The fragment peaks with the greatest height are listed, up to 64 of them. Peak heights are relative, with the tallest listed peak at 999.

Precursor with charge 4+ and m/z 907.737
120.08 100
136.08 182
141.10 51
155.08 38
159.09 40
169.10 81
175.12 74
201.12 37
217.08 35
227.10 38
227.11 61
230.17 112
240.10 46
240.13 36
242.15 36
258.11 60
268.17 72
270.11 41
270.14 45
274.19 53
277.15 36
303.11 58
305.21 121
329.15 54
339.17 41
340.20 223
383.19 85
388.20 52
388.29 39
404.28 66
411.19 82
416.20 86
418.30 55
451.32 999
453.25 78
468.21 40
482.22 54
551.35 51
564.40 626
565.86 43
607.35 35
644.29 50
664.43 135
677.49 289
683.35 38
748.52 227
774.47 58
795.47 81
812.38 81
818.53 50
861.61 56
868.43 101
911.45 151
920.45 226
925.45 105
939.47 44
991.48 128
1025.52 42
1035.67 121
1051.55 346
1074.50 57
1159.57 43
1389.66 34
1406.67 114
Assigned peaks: {"immonium Y": 136.08, "int AP-CO": 141.10, "int PG": 155.08, "int AP": 169.10, "int IS": 201.12, "int TD": 217.08, "int EQ-H2O": 240.10, "int APA": 240.13, "int EQ": 258.11, "int PGL": 268.17, "int YI": 277.15, "int GGGM": 303.11, "tag ion": 305.21, "int AEQ": 329.15, "int PAVD": 383.19, "a5+": 388.20, "int PPTD": 411.19, "b5+": 416.20, "y1+": 451.32, "int PGLGQ": 453.25, "int PPTDA": 482.22, "y2+": 564.40, "y3+": 677.49, "b8+": 683.35, "y4+": 748.52, "y5+": 861.61, "b10+": 868.43, "b11+": 925.45, "y7+": 1035.67, "b16+": 1406.67}
Top candidate: LGGGMPGLGQGPPTDAPAVDTAEQVYISSLALLK(tmtpro) (confidence 90%)
Mods: a TMTpro tag on K34 | Matched intensity: 60% | Cleavages seen: 11 of 33 | Protein match: 26S proteasome non-ATPase regulatory subunit 14 (Psmd14, O35593)

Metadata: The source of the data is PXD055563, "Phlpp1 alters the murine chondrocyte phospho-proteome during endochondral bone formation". Sample organism: Mus musculus. Enzyme used for proteolysis: trypsin. Note that the instrument was Orbitrap Fusion Lumos.